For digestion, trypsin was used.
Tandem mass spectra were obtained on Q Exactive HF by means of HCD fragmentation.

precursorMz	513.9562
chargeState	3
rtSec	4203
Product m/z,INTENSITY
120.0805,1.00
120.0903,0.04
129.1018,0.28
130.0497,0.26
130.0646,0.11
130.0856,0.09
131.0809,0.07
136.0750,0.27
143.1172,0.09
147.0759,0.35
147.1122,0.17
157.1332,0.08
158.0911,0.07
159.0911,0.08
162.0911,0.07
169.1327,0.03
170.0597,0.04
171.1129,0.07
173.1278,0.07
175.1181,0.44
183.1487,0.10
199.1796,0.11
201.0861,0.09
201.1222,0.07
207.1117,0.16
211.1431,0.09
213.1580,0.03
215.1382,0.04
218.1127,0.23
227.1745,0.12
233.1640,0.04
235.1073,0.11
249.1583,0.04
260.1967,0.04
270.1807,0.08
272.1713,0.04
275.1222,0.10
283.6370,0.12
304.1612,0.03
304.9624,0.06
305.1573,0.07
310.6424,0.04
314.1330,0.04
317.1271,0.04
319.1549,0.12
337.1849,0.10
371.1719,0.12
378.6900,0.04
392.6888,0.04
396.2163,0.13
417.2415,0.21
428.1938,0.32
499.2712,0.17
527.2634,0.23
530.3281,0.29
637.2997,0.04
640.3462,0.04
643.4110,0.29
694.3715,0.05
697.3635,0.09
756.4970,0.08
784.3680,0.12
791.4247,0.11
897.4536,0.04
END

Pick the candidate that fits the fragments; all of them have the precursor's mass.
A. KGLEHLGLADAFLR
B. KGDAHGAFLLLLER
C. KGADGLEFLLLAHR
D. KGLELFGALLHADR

Choice B, KGDAHGAFLLLLER.

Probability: 0.99
Assigned peaks: 120.08 (immonium F); 175.12 (y1); 530.33 (y4); 643.41 (y5); 417.24 (y3); 319.15 (b7(2+)); 784.37 (b8); 283.64 (b6(2+)); 275.12 (b6-17(2+)); 756.50 (y6); 158.09 (y1-17); 637.30 (b7); 392.69 (b8(2+)); 897.45 (b9); 310.64 (b7-17(2+)); 304.16 (y2)